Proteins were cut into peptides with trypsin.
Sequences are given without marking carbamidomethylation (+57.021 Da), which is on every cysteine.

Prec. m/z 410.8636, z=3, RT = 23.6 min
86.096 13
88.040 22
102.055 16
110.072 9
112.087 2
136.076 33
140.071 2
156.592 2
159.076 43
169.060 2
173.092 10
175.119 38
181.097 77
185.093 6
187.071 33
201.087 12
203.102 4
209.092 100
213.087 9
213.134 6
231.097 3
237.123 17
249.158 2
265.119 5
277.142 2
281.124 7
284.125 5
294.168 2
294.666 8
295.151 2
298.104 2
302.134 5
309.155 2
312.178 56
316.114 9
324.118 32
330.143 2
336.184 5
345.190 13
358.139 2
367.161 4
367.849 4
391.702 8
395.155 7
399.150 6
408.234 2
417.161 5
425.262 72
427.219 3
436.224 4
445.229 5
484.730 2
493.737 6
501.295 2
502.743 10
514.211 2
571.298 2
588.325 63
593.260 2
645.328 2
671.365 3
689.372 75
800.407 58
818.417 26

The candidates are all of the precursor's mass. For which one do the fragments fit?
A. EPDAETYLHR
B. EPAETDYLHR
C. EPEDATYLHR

Candidate A. Match counts for b and y ions: 12 for A, 8 for B and 10 for C.

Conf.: 0.99
Peak identities: 86.096 immonium L/I; 88.040 immonium D; 102.055 a1; 110.072 immonium H; 112.087 immonium R-NH3; 136.076 immonium Y; 156.592 y2^2; 159.076 int DA-CO; 173.092 int AE-CO; 175.119 y1; 185.093 int PD-CO; 187.071 int DA; 201.087 int AE; 203.102 int ET-CO; 209.092 b2-H2O; 213.087 int PD; 213.134 y3^2; 231.097 int ET; 237.123 int TY-CO; 265.119 int TY; 284.125 int PDA; 294.168 y2-H2O; 294.666 y4^2; 295.151 y2-NH3; 298.104 int DAE-H2O; 302.134 int AET; 312.178 y2; 316.114 int DAE; 324.118 b3-H2O; 336.184 y5-H2O^2; 345.190 y5^2; 367.849 y9^3; 395.155 b4-H2O; 408.234 y3-NH3; 417.161 int DAET; 425.262 y3; 436.224 y7-H2O^2; 445.229 y7^2; 493.737 y8-H2O^2; 502.743 y8^2; 514.211 int PDAET; 571.298 y4-NH3; 588.325 y4; 671.365 y5-H2O; 689.372 y5; 800.407 y6-H2O; 818.417 y6